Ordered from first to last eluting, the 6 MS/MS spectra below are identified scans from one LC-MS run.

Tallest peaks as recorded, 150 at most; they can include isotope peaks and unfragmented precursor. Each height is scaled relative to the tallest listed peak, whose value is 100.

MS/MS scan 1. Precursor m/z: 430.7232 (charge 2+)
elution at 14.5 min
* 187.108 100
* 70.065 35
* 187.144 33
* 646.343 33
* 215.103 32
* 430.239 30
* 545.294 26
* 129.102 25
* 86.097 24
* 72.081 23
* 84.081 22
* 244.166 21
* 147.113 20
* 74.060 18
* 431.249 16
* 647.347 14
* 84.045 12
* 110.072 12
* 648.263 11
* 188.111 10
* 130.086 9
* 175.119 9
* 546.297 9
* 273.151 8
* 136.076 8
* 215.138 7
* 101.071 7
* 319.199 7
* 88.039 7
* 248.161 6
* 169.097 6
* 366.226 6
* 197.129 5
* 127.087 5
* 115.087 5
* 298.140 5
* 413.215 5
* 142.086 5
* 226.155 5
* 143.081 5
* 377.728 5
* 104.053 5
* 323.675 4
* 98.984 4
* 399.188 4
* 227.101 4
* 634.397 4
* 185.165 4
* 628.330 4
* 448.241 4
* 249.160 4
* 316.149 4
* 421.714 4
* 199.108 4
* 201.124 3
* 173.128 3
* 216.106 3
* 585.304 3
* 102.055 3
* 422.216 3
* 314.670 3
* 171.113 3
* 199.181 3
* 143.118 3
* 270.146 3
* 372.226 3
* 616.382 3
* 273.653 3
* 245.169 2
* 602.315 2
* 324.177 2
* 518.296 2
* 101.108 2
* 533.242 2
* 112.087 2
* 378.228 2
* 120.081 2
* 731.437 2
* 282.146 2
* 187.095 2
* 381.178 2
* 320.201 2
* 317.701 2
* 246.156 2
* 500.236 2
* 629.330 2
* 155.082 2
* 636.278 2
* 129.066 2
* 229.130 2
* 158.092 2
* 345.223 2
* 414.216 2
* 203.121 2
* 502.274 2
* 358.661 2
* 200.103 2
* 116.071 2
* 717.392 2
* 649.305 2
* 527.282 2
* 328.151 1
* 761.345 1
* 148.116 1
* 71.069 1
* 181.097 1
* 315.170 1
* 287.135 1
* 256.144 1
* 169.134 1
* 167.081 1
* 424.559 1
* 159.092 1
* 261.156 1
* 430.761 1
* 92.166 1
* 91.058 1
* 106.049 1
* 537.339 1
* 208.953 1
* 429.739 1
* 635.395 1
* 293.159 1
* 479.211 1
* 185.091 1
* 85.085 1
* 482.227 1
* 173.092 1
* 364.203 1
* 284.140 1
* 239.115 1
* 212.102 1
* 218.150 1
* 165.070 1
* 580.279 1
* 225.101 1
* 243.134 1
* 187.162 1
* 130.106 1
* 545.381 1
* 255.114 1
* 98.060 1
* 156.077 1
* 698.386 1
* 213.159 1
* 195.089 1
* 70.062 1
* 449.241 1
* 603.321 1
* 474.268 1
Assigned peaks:
70.07 → imm. P
71.07 → imm. P iso1
72.08 → imm. V
74.06 → imm. T
84.05 → imm. E-H2O
84.08 → imm. K-NH3
85.09 → imm. K-NH3 iso1
88.04 → a1
101.11 → imm. K
102.06 → imm. E
129.10 → y1-H2O
130.09 → y1-NH3
130.11 → y1-H2O iso1
147.11 → y1
148.12 → y1 iso1
155.08 → int. AT-H2O
171.11 → int. TP-CO
173.09 → int. AT
173.13 → int. VT-CO
181.10 → int. TP-H2O
187.11 → a2
188.11 → a2 iso1
199.11 → int. TP
201.12 → int. VT
215.10 → b2
216.11 → b2 iso1
227.10 → int. PE
248.16 → y2
273.15 → y5^2
273.65 → y5^2 iso1
298.14 → b3-H2O
314.67 → y6-H2O^2
315.17 → y6-H2O^2 iso1
316.15 → b3
319.20 → y3
320.20 → y3 iso1
323.68 → y6^2
324.18 → y6^2 iso1
328.15 → int. TPE
364.20 → y7-H2O^2
399.19 → int. TPEA
421.71 → precursor-H2O^2
422.22 → precursor-H2O^2 iso1
448.24 → y4
449.24 → y4 iso1
527.28 → y5-H2O
545.29 → y5
546.30 → y5 iso1
628.33 → y6-H2O
629.33 → y6-H2O iso1
646.34 → y6
647.35 → y6 iso1
Best hit: DVTPEATK
Confidence: 99%
Alternative assignments: -
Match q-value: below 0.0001
Protein match: Gephyrin (Gphn, Q8BUV3)
Precursor neutral mass: 859.432 Da

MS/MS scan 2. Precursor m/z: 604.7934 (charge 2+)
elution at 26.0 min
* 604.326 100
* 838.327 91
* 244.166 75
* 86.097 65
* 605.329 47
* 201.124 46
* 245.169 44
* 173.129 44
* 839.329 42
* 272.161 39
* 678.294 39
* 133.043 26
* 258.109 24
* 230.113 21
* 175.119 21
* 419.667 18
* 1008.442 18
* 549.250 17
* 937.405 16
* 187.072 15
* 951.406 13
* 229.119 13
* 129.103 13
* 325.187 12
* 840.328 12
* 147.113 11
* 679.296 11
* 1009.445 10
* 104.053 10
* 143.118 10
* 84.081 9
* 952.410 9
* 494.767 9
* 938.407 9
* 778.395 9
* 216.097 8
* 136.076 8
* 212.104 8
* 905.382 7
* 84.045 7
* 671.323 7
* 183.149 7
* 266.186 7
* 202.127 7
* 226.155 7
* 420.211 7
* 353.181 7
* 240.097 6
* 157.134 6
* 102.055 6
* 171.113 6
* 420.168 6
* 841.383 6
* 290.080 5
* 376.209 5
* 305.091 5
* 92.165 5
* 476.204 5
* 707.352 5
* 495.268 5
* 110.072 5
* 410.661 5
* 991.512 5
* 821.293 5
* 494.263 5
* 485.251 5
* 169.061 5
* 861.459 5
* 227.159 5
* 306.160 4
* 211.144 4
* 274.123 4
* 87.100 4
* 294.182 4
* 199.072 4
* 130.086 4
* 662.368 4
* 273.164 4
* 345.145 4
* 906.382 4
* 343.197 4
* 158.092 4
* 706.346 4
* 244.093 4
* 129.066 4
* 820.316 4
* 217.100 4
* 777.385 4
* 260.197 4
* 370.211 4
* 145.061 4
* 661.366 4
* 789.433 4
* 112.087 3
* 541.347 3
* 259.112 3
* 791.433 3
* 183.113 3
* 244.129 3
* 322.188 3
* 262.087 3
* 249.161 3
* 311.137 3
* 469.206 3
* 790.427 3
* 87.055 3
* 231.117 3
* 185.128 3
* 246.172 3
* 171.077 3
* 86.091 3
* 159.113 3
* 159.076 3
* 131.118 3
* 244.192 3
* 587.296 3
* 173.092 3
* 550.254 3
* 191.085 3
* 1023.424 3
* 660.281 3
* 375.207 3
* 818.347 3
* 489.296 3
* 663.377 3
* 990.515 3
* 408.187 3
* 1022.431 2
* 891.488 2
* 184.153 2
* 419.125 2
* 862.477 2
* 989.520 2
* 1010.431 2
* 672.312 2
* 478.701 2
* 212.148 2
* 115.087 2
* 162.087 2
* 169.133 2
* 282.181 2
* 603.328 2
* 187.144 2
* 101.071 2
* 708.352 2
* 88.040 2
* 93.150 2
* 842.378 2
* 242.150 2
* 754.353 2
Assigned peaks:
84.05 → imm. E-H2O
86.10 → imm. L/I
87.10 → imm. L/I iso1
102.06 → imm. E
112.09 → imm. R-NH3
133.04 → imm. C(cam)
143.12 → int. AV-CO
157.13 → int. LA-CO
158.09 → y1-NH3
159.08 → int. SA
171.11 → int. AV
173.13 → a2
175.12 → y1
183.11 → b2-H2O
185.13 → int. LA
201.12 → b2
202.13 → b2 iso1
244.17 → a3
262.09 → int. C(cam)E-CO
272.16 → b3
273.16 → b3 iso1
290.08 → int. C(cam)E
419.13 → int. C(cam)EE
419.67 → y7^2
420.17 → y7^2 iso1
469.21 → y8^2
937.41 → y8
938.41 → y8 iso1
1008.44 → y9
1009.45 → y9 iso1
Best hit: SLAVC(cam)EESSAR
Confidence: 90%
Alternative assignments: -
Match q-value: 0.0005
Protein match: cAMP-regulated phosphoprotein 21 (Arpp21, Q9DCB4)
Precursor neutral mass: 1207.572 Da

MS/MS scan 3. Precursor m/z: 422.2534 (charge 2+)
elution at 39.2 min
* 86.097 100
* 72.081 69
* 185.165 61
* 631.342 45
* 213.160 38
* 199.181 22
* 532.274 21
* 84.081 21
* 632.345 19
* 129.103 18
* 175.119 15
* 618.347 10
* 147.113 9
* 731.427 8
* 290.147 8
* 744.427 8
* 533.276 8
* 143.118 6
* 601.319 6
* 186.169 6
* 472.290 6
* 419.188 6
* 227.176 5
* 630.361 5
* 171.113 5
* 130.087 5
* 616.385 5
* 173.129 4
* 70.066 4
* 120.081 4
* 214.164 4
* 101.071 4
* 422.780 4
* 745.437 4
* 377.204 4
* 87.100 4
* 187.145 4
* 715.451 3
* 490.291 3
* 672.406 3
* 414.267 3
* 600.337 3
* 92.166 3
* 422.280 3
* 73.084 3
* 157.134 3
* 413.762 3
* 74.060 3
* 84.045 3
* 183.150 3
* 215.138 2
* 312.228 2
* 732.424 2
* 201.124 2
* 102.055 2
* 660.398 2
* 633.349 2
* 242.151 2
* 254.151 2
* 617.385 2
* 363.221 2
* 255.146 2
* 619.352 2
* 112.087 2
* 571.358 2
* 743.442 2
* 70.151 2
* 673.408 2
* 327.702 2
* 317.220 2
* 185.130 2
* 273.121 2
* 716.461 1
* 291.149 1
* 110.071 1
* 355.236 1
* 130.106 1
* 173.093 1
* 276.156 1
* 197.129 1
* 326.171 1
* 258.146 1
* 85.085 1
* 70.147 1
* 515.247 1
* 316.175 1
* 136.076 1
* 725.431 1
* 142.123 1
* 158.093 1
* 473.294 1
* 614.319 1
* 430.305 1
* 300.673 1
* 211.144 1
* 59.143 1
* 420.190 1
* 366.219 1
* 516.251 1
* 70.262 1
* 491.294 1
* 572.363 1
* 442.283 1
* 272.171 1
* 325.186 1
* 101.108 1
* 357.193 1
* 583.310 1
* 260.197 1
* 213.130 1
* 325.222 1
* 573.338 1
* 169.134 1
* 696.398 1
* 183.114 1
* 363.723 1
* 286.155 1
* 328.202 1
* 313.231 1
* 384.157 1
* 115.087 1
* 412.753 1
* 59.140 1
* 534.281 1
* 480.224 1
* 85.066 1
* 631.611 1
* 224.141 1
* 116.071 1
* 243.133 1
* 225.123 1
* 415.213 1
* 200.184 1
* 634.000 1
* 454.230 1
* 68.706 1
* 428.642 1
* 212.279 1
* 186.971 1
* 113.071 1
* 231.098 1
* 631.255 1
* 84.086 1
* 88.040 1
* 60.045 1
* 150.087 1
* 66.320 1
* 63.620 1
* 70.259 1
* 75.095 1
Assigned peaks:
72.08 → imm. V
73.08 → imm. V iso1
84.05 → imm. E-H2O
86.10 → imm. L/I
87.10 → imm. L/I iso1
88.04 → imm. D
102.06 → imm. E
112.09 → imm. R-NH3
158.09 → y1-NH3
175.12 → y1
185.17 → a2
186.17 → a2 iso1
213.16 → b2
214.16 → b2 iso1
215.14 → int. LE-CO
225.12 → int. LE-H2O
243.13 → int. LE
273.12 → y2-NH3
290.15 → y2
291.15 → y2 iso1
312.23 → b3
313.23 → b3 iso1
316.18 → y5^2
419.19 → y3
420.19 → y3 iso1
515.25 → y4-NH3
532.27 → y4
533.28 → y4 iso1
534.28 → y4 iso2
614.32 → y5-NH3
631.34 → y5
632.35 → y5 iso1
633.35 → y5 iso2
744.43 → y6
745.44 → y6 iso1
Best hit: VLVLEDR
Confidence: 99%
Alternative assignments: -
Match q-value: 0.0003
Protein match: Microtubule-associated protein 1A (Map1a, Q9QYR6)
Precursor neutral mass: 842.492 Da

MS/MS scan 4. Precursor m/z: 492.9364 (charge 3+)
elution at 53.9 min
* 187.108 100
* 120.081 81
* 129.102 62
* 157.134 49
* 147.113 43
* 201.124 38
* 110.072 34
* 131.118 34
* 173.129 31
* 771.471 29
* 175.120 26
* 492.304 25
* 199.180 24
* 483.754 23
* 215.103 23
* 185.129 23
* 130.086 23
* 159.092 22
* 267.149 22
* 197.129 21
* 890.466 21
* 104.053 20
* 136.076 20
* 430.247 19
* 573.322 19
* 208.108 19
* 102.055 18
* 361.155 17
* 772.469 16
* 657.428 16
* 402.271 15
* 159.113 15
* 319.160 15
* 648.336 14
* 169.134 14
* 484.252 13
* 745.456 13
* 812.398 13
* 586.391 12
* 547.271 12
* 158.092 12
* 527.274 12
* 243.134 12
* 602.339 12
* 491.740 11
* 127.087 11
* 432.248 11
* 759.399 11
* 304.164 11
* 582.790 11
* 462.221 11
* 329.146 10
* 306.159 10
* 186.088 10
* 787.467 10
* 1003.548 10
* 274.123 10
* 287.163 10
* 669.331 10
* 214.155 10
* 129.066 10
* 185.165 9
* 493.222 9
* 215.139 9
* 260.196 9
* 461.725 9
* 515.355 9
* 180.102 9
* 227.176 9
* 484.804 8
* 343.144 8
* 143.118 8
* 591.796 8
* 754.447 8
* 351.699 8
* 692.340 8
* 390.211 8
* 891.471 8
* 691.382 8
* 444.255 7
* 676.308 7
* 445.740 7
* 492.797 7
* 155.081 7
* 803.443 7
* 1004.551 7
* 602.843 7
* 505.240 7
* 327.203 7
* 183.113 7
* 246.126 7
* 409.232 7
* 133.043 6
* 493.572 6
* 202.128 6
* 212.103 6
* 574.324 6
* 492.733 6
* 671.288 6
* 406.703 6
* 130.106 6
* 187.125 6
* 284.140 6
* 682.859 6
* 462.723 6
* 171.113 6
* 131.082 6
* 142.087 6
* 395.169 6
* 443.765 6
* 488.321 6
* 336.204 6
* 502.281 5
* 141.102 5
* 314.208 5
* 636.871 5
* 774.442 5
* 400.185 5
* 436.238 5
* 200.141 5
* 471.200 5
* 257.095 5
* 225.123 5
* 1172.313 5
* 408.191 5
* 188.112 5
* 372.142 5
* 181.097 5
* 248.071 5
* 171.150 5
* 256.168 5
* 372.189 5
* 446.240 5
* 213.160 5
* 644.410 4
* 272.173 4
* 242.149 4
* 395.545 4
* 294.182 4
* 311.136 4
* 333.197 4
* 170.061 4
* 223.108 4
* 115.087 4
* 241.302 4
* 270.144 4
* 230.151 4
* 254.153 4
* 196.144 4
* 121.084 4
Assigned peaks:
129.10 → y1-H2O
130.09 → y1-NH3
130.11 → y1-H2O iso1
133.04 → imm. C(cam)
147.11 → y1
159.09 → imm. W
246.13 → a2
274.12 → b2
333.20 → y2
343.14 → b3-H2O
361.16 → b3
430.25 → y3
445.74 → y8^2
446.24 → y8^2 iso1
502.28 → y9^2
602.34 → y11^2
602.84 → y11^2 iso1
803.44 → y7
890.47 → y8
891.47 → y8 iso1
1003.55 → y9
1004.55 → y9 iso1
Best hit: LC(cam)SLLSGSTKPWK
Confidence: 90%
Alternative assignments: -
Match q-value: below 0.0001
Protein match: Semaphorin-4A (Sema4a, Q62178)
Precursor neutral mass: 1475.787 Da

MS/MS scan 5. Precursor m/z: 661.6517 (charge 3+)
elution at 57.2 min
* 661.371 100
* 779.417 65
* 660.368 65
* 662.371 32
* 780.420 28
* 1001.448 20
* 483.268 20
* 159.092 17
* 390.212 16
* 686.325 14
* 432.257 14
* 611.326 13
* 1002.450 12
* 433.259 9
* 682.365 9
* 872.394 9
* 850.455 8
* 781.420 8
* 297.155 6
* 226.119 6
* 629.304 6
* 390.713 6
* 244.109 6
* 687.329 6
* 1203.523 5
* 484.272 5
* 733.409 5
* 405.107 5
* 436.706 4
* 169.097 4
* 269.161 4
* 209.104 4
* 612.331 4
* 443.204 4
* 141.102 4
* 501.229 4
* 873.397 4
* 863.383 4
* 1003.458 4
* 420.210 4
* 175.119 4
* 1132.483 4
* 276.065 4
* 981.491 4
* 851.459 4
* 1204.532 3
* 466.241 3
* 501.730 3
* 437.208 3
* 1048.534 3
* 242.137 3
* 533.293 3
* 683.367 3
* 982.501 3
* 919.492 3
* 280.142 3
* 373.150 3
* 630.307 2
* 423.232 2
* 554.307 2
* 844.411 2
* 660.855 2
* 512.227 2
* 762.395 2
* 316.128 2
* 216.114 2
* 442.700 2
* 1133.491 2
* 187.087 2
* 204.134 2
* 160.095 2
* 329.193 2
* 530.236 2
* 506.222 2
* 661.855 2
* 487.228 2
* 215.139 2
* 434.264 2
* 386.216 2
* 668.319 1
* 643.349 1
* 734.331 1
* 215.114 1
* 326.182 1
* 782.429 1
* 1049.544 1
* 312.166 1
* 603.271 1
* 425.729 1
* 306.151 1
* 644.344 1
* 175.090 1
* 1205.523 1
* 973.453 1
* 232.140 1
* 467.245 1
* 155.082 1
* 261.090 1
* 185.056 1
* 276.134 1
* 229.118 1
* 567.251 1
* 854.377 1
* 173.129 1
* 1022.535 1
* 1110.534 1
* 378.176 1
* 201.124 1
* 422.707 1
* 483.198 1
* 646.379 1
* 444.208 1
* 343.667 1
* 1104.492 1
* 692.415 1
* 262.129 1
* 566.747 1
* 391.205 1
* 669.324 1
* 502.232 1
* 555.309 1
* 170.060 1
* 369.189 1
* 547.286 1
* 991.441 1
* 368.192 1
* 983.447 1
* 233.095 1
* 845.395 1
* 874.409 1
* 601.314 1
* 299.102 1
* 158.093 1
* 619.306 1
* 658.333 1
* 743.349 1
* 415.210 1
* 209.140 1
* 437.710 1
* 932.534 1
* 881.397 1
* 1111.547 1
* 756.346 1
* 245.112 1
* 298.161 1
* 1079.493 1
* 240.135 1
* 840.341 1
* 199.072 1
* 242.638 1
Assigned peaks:
141.10 → int. AP-CO
155.08 → int. PG
158.09 → y1-NH3
159.09 → imm. W
160.10 → imm. W iso1
169.10 → int. AP
175.12 → y1
209.10 → b2
215.11 → y2-NH3
216.11 → int. GW-CO
226.12 → int. PAG
232.14 → y2
233.10 → int. EM-CO
240.14 → int. APA
242.14 → y5^2
242.64 → y5^2 iso1
244.11 → int. GW
245.11 → int. GW iso1
261.09 → int. EM
262.13 → b3-H2O
280.14 → b3
297.16 → int. APAG
298.16 → int. APAG iso1
306.15 → b6-H2O^2
312.17 → y3-NH3
316.13 → int. WE
329.19 → y3
343.67 → b7^2
369.19 → y4-NH3
373.15 → int. GWE
386.22 → y4
390.21 → y9^2
390.71 → y9^2 iso1
415.21 → a4
425.73 → y10^2
436.71 → b8^2
437.21 → b8^2 iso1
437.71 → b8^2 iso2
443.20 → b4
444.21 → b4 iso1
466.24 → y5-NH3
467.25 → y5-NH3 iso1
483.27 → y5
484.27 → y5 iso1
501.23 → b9^2
501.73 → b9^2 iso1
502.23 → b9^2 iso2
512.23 → b5-H2O
530.24 → b5
554.31 → y6
555.31 → y6 iso1
566.75 → b10^2
567.25 → b10^2 iso1
601.31 → a6
611.33 → y7
612.33 → y7 iso1
629.30 → b6
630.31 → b6 iso1
658.33 → a7
668.32 → b7-H2O
669.32 → b7-H2O iso1
682.37 → y8
683.37 → y8 iso1
686.33 → b7
687.33 → b7 iso1
762.40 → y9-NH3
779.42 → y9
780.42 → y9 iso1
781.42 → y9 iso2
782.43 → y9 iso3
850.46 → y10
851.46 → y10 iso1
973.45 → a9
981.49 → y11
982.50 → y11 iso1
983.45 → b9-H2O
1001.45 → b9
1002.45 → b9 iso1
1003.46 → b9 iso2
1104.49 → a10
1110.53 → y12
1111.55 → y12 iso1
1132.48 → b10
1133.49 → b10 iso1
1203.52 → b11
1204.53 → b11 iso1
Best hit: HAAYSVGWEMAPAGAPGPGR selected as M+1
Confidence: 90%
Alternative assignments: -
Precursor neutral mass: 1981.933 Da (M+1 peak)

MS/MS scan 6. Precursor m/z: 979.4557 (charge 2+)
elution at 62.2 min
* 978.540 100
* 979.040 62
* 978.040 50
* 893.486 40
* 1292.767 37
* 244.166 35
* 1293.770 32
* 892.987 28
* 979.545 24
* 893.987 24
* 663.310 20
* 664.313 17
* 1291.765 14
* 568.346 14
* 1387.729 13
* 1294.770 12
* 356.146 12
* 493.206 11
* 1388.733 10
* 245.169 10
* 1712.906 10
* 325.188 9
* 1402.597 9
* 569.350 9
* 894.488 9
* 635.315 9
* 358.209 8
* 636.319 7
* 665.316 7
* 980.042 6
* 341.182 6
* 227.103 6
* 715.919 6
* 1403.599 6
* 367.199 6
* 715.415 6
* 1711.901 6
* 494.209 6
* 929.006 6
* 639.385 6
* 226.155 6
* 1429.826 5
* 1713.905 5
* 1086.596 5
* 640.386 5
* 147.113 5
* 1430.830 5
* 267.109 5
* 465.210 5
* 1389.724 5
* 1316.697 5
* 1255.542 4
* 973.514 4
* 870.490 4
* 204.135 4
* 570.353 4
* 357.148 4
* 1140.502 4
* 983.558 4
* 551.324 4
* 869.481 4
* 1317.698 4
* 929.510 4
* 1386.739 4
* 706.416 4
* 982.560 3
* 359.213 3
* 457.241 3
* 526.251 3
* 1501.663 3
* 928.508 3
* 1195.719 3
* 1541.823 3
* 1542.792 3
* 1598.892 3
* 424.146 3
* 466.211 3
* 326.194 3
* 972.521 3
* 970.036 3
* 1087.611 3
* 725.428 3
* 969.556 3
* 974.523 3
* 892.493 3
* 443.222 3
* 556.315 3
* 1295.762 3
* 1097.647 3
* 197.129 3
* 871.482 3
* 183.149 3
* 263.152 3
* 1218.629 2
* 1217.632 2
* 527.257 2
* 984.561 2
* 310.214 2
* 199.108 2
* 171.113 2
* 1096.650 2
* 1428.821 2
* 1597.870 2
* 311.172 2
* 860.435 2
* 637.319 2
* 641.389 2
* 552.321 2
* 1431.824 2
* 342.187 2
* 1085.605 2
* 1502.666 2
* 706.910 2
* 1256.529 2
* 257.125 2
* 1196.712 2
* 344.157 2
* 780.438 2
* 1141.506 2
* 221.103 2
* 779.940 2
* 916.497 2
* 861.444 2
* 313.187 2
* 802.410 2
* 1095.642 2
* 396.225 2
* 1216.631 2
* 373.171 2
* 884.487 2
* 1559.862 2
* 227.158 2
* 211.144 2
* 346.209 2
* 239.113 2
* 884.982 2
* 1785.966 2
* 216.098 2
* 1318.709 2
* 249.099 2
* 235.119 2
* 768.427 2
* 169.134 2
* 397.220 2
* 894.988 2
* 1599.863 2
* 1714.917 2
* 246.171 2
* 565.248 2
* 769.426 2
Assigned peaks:
147.11 → y1
204.14 → y2
311.17 → b3-H2O
367.20 → y3
457.24 → b4
556.32 → b5
1140.50 → y10
1141.51 → y10 iso1
1255.54 → y11
1402.60 → y12
1403.60 → y12 iso1
1501.66 → y13
1502.67 → y13 iso1
Best hit: ISQQVFDGNNMEDIYGK
Confidence: 90%
Alternative assignments: -
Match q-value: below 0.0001
Protein match: Mannose-6-phosphate isomerase (Mpi, Q924M7)
Precursor neutral mass: 1956.897 Da

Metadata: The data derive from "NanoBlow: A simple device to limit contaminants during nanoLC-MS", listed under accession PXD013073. Taxon: Mus musculus. Sample conditions: material: brain tryptic digest; dose: 100 ng peptide injected. The enzyme used for digestion was trypsin. Precursors were fragmented using HCD; instrument: Q Exactive.